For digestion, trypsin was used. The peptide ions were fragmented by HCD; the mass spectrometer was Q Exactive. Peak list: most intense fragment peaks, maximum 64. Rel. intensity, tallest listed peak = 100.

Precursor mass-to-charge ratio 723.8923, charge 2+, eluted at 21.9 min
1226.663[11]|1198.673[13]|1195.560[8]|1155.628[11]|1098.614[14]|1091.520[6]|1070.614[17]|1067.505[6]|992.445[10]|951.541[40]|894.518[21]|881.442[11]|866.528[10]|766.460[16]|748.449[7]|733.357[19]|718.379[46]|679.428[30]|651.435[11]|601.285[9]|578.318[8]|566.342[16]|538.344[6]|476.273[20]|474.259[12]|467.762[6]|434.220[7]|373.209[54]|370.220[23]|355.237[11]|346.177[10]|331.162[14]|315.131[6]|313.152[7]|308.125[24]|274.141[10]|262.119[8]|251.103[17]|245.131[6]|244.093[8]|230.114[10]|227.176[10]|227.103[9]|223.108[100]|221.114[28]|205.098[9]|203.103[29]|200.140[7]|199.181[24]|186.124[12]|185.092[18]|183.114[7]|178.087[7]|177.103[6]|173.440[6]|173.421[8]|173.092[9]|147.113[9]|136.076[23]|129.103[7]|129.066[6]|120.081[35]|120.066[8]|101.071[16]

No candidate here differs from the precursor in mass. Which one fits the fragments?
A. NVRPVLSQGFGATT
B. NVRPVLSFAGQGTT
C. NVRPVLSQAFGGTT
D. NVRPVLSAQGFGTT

Best fit: A
Matching b and y ions: 14 for A, 8 for B, 9 for C and 8 for D.

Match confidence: very strong
Interpreted peaks:
101.071 → immonium Q
120.066 → y1
120.081 → immonium F
186.124 → a2
203.103 → y2-H2O
221.114 → y2
230.114 → int GAT
262.119 → int GFG
274.141 → y3-H2O
331.162 → y4-H2O
370.220 → b3
467.762 → b9-NH3^2
476.273 → b9^2
538.344 → a5
566.342 → b5
578.318 → b11^2
651.435 → a6
679.428 → b6
748.449 → b7-H2O
766.460 → b7
866.528 → a8
881.442 → y9
894.518 → b8
951.541 → b9
1070.614 → a10
1098.614 → b10
1155.628 → b11
1198.673 → a12
1226.663 → b12